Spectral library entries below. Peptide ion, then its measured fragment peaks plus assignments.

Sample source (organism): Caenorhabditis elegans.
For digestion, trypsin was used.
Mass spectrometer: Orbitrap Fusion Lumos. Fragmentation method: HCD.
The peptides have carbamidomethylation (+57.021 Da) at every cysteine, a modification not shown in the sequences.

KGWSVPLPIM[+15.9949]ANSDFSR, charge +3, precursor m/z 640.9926
'113.00','128'
'120.08','441' immonium F
'129.10','531'
'136.08','284'
'140.56','135'
'147.11','275'
'159.09','231' immonium W
'169.13','174' internal VP-CO
'171.11','254'
'175.12','750' y1
'178.25','442'
'183.15','1843' internal PL-CO
'186.09','176' internal AN
'186.12','185' b2
'191.08','208' internal M[+15.9949]A-CO
'197.13','205' internal VP
'211.14','1049' internal PL
'219.08','268' internal M[+15.9949]A
'262.15','312' y2
'267.11','169'
'328.18','840' b6^2
'330.17','234'
'337.12','186'
'339.24','273'
'339.85','168'
'345.21','225'
'358.18','1499' internal PIM[+15.9949]
'372.20','281' b3
'409.22','1743' y3
'433.25','1012' b8^2
'440.20','308' y8-CH4SO^2
'463.69','386' y8-NH3^2
'472.20','476' y8^2
'498.34','362'
'524.25','640' y4
'530.31','251' a5
'540.30','938' b5-H2O
'545.27','705' y10-CH4SO^2
'558.31','3477' b5
'577.27','2137' y10^2
'602.29','202'
'611.28','1484' y5
'619.66','234' precursor-CH4SO^3
'620.00','472' precursor-CH4SO^3 13C
'623.23','291'
'626.37','336'
'632.79','288'
'655.36','467' b6
'659.33','348'
'708.31','340'
'709.30','224'
'725.33','2939' y6
'740.45','1065' a7
'750.43','978' b7-H2O
'768.28','365'
'768.44','10000' b7
'768.56','250'
'779.34','518' y7-NH3
'791.59','205'
'796.36','5581' y7
'798.38','425'
'833.42','258'
'840.50','336'
'848.40','243'
'852.36','219'
'861.39','265'
'862.37','404'
'879.40','4133' y8-CH4SO
'881.39','238'
'925.40','254'
'926.38','373' y8-NH3
'929.38','342'
'943.40','3770' y8
'978.57','1265' b9
'992.48','813' y9-CH4SO
'1056.49','1025' y9
'1089.53','1071' y10-CH4SO
'1153.53','727' y10
'1243.64','408'
'1299.69','215'
Match probability: 99%

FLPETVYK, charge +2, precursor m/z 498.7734
'110.07','349'
'120.07','312'
'120.08','4160' immonium F
'122.35','251'
'129.10','1357' y1-H2O
'130.09','817' y1-NH3
'136.08','3252' immonium Y
'147.11','1268' y1
'147.12','292'
'173.13','569' internal TV-CO
'175.12','1231'
'177.78','347'
'178.24','344'
'178.25','406'
'185.17','506'
'187.15','1527'
'197.13','441'
'198.06','341'
'199.11','638' internal PE-CO
'201.13','470' internal TV
'207.11','1078'
'213.09','330'
'215.14','681'
'218.15','362'
'227.10','896' internal PE
'233.09','916'
'233.17','8086' a2
'251.10','1362'
'258.14','431'
'261.16','1223' b2
'279.10','2063'
'286.14','577'
'288.20','490'
'310.14','782' internal PET-H2O
'310.18','1595' y2
'328.15','1371' internal PET
'334.21','374'
'368.70','5737' y6^2
'375.21','512'
'382.20','535'
'399.22','581'
'409.21','781'
'427.22','1772' internal PETV
'441.82','420'
'475.23','644'
'476.25','2932'
'510.30','1930' y4
'540.31','469'
'546.69','437'
'562.29','1139'
'590.29','1047' internal PETVY
'605.29','2830'
'639.34','1266' y5
'718.38','4209' y6-H2O
'736.39','10000' y6
'763.38','796'
'781.39','697'
'833.40','2588'
'849.47','489' y7
Match probability: 99%

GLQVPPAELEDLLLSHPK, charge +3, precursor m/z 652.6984
'110.07','273' immonium H
'116.44','218'
'118.57','174'
'120.08','523'
'129.10','300' y1-H2O
'136.08','417'
'136.54','237'
'143.12','1260' a2
'147.11','435' y1
'170.04','247'
'171.11','926' b2
'175.12','514'
'178.24','481'
'197.13','445' internal VP
'200.14','562'
'201.12','362' internal LS
'244.17','1682' y2
'299.17','2284' b3
'359.03','879'
'361.03','740'
'381.23','421' y3
'431.09','632'
'468.26','334' y4
'538.72','355'
'581.35','797' y5
'590.32','383'
'694.43','552' y6
'731.41','1055' y13^2
'752.34','615'
'753.38','875'
'779.93','10000' y14^2
'865.44','345'
'922.54','565' y8
'978.53','368'
'1034.57','428' b10
'1051.58','430' y9
'1315.68','505'
'1461.80','1116' y13
'1545.04','362'
Match probability: 99%

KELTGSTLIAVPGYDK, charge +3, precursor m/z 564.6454
'113.26','116'
'120.08','234'
'129.10','473' y1-H2O
'130.09','243' y1-NH3
'136.08','688' immonium Y
'138.35','139'
'143.12','197' internal AV-CO
'147.11','396' y1
'155.08','456' internal PG
'156.31','167'
'157.13','206' internal IA-CO
'159.09','716'
'171.11','253' internal AV
'173.13','812'
'175.12','375'
'178.25','447'
'185.13','575' internal IA
'185.16','399'
'200.10','234'
'200.14','200'
'201.12','293'
'213.16','341'
'226.12','191'
'227.17','197' internal LI
'250.67','191'
'262.14','572' y2
'290.14','1414' y5^2
'296.13','300'
'318.15','474' internal PGY
'341.19','350'
'350.19','246' b7-H2O^2
'380.26','196'
'401.21','540'
'401.74','328'
'406.73','251' b8-H2O^2
'415.73','324' b8^2
'421.73','375'
'425.21','373' y3
'433.17','1776' internal PGYD
'451.18','627'
'472.28','395' b4
'482.22','927' y4
'486.77','302'
'492.56','388'
'503.26','246'
'529.30','321' b5
'546.30','250'
'561.27','845' y5-H2O
'579.28','10000' y5
'584.31','772'
'601.37','308'
'616.33','333' b6
'640.86','257'
'653.81','673'
'663.34','273'
'678.35','1366' y6
'681.36','468'
'682.35','284'
'697.38','237'
'699.37','1388' b7-H2O
'716.37','240'
'717.38','2627' b7
'746.84','464'
'747.34','542'
'749.38','2754' y7
'764.42','253' b15-H2O^2
'788.42','403'
'802.47','505' a8
'805.42','230'
'812.46','827' b8-H2O
'830.46','4153' b8
'862.47','1345' y8
'863.46','586'
'899.45','362'
'901.50','322'
'917.46','1556'
'930.53','560'
'934.47','317'
'943.54','829' b9
'1014.58','1326' b10
'1016.55','419'
'1249.56','213'
'1400.86','212'
Match probability: 99%

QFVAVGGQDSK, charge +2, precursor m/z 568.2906
'120.08','498' immonium F
'124.04','612'
'129.10','1619' y1-H2O
'132.08','616'
'134.86','638'
'136.08','973'
'139.76','519'
'147.11','1842' y1
'148.07','2247'
'160.34','585'
'175.12','1031'
'178.25','808'
'200.10','608'
'215.14','1025'
'218.15','1245'
'230.13','1702'
'231.11','2289'
'234.15','3003' y2
'243.11','1635' internal GGQ
'243.13','1941'
'244.09','1241' internal QD
'248.14','2739' a2
'258.12','1897' b2-H2O
'276.14','1859' b2
'330.18','1268'
'349.17','1256' y3
'357.19','2028' b3-H2O
'358.18','4871' b3-NH3
'375.21','1555' b3
'384.18','1006'
'393.18','1344'
'409.37','786'
'418.24','920'
'429.21','2590' b4-NH3
'478.01','914'
'520.24','948'
'527.29','1094'
'533.27','1655'
'534.26','898' y5
'536.28','1982'
'546.76','1098'
'559.29','4937' precursor-H2O^2
'591.28','10000' y6
'614.38','963'
'646.36','2971'
'690.35','5513' y7
'700.38','2374'
'704.28','791'
'745.42','1423'
'761.38','7075' y8
'785.38','1137'
'860.45','6304' y9
'861.44','1627'
'884.43','1909' b9-H2O
'891.47','949'
'892.44','2954'
'1028.51','1026'
'1096.55','2297'
'1098.58','1222'
Match probability: 99%